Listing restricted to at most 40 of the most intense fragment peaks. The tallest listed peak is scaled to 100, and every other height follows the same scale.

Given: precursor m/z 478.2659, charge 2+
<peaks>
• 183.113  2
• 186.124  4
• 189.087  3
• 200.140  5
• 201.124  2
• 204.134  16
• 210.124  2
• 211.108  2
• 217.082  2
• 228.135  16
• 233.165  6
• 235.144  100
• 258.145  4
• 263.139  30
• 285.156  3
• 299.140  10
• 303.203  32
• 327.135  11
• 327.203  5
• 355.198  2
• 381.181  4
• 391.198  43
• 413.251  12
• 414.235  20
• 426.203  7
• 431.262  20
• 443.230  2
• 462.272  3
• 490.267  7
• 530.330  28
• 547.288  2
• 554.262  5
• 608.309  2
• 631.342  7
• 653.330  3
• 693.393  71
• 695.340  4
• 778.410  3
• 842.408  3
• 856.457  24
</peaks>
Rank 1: VYYVQVGK
How sure: 0.99
Formula: C46H70N10O12 | Theoretical neutral mass: 954.5175 Da | Error: -0.2 ppm | Explained intensity: 90% | Backbone bonds with an ion: 6 of 7 | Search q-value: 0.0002 | Protein: DNA-directed RNA polymerase subunit beta' (rpoC, Q8KG14) | Position in protein: 1244-1251 | Organism: Chlorobaculum tepidum | Order taken from the database: G7-K8
Peak annotations: 186.124 [y2-H2O], 200.140 [internal-VQ-CO], 204.134 [y2], 228.135 [internal-VQ], 235.144 [a2], 263.139 [b2], 285.156 [internal-QVG], 299.140 [internal-YY-CO], 303.203 [y3], 327.135 [internal-YY], 327.203 [internal-VQV], 391.198 [internal-YVQ], 413.251 [y4-H2O], 414.235 [y4-NH3], 426.203 [b3], 431.262 [y4], 490.267 [internal-YVQV], 530.330 [y5], 554.262 [internal-YYVQ], 653.330 [b5], 693.393 [y6], 856.457 [y7]
Probable second peptide in the scan: IFSNLSM[+15.9949]K, 2+, precursor 478.25. Ions: 381.181 [y3], 608.309 [y5], 695.340 [y6], 842.408 [y7]

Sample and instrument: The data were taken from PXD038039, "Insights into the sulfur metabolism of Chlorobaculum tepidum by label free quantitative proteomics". Organism: Chlorobaculum tepidum TLS. Conditions of this sample: material: extracellular sulfur globules; time: 40 hours post incubation. The peptides come from proteins digested with trypsin. Note that fragmentation was by HCD.